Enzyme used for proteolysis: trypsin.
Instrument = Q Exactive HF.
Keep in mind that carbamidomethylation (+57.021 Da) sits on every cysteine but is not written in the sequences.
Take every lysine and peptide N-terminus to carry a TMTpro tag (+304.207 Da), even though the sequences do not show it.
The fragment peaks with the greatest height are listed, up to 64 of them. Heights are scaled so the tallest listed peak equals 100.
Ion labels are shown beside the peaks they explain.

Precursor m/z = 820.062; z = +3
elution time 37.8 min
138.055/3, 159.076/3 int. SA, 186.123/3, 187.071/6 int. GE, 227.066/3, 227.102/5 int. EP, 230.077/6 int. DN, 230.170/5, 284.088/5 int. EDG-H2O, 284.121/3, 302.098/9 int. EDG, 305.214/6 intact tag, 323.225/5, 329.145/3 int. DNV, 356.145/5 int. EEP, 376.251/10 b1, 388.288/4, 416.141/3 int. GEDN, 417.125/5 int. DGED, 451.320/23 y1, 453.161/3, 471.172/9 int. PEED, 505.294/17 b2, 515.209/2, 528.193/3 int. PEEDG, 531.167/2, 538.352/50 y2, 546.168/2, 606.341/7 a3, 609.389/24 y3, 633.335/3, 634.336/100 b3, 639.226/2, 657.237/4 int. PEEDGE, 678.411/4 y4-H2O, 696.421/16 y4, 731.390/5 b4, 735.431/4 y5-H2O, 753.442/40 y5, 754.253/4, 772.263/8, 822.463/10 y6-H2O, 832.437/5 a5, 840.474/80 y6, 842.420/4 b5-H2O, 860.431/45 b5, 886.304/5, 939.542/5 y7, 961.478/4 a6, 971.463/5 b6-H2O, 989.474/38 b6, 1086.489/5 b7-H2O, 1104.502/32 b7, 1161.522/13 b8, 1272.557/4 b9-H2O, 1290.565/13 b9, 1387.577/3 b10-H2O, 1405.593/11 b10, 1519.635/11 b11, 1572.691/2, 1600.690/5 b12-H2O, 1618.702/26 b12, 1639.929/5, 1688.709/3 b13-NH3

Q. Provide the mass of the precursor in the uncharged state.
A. The m/z less the proton mass (1.00728), all multiplied by 3, is 2457.164 Da.

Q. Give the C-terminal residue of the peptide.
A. K (lysine).

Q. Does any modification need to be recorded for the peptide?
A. The answer is no.

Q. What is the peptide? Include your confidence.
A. {"AEEPEEDGEDNVSGSASK": "99%"}

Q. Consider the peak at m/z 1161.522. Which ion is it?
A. m/z 1161.522 represents b8, namely the first 8 residues (AEEPEEDG), charge 1+.